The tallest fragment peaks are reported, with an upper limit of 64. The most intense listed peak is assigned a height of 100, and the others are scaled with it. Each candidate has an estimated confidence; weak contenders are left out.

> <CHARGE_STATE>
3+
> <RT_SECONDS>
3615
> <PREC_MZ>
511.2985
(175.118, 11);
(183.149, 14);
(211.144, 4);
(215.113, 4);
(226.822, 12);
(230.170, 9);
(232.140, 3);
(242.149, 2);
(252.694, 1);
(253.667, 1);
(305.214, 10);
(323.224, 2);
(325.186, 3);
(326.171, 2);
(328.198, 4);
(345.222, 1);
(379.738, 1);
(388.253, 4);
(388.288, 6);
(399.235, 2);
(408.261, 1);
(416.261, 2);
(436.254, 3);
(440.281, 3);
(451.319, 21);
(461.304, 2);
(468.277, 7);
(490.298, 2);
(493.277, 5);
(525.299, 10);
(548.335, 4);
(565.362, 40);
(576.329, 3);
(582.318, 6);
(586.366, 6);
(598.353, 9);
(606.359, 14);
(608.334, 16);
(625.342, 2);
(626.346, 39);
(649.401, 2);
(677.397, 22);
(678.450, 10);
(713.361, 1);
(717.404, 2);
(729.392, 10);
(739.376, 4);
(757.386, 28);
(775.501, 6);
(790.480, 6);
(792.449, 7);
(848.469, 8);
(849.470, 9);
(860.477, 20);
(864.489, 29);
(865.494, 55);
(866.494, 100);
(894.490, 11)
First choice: [TMTpro]-YGTMPLNK[TMTpro]
Reliability: 99%
Error: +0.7 ppm; Bonds covered: 7 of 7; Measured neutral mass: 1530.874 Da
Peak labels: 565.362 y2; 626.346 b3; 757.386 b4; 451.319 y1; 608.334 b3-H2O; 525.299 b2; 678.450 y3; 729.392 a4; 305.214 cleaved tag; 598.353 a3; 468.277 b1; 775.501 y4; 739.376 b4-H2O; 388.253 y4++; 548.335 y2-NH3; 440.281 a1; 325.186 int(PLN); 379.738 y4-NH3++
Likely interfering peptide: [TMTpro]-MGLALGR (2+, m/z 511.31): 175.118 y1; 232.140 y2; 345.222 y3; 416.261 y4; 493.277 b2; 586.366 y6; 606.359 b3; 677.397 b4; 790.480 b5

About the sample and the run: Digestion protease: trypsin. The spectra were recorded on Orbitrap Fusion Lumos.